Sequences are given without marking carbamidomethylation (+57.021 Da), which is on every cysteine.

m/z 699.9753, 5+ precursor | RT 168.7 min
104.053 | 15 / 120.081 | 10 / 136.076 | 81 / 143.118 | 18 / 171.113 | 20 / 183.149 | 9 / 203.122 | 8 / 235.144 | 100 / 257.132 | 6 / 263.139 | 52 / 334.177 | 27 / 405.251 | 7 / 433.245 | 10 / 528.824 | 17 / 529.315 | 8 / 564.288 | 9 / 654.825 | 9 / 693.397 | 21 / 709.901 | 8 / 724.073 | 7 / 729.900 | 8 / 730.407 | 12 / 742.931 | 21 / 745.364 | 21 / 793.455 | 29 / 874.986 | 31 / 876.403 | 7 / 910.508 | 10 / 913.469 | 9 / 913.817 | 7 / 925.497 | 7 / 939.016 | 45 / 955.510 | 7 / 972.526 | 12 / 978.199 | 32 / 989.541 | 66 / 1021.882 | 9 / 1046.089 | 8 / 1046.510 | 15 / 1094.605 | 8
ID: YVAVMPPHIGDQPLTGAYTVTLDGRGPSRVISK, probability 90%
PTMs: none; Chemical formula: C156H251N43O46S; Measured neutral mass: 3494.840 Da; Order not fixed by the main ion series: Y1-V2, P6-Q12, T21-K33
What each peak is:
y13²⁺: 693.397
y14²⁺: 742.931
y15²⁺: 793.455
y16²⁺: 874.986
y17²⁺: 910.508
y18²⁺: 939.016
y19²⁺: 989.541
y20²⁺: 1046.089
y21²⁺: 1094.605
y28³⁺: 978.199
y29³⁺: 1021.882
b2: 263.139
b3: 334.177
b4: 433.245
b5: 564.288
b12²⁺: 654.825
a2: 235.144
a4: 405.251
VA-CO internal: 143.118
VA internal: 171.113
imm. M: 104.053
imm. Y: 136.076

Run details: The origin of the sample is Homo sapiens. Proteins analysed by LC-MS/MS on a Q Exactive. Digestion protease: trypsin. Fragmentation: HCD.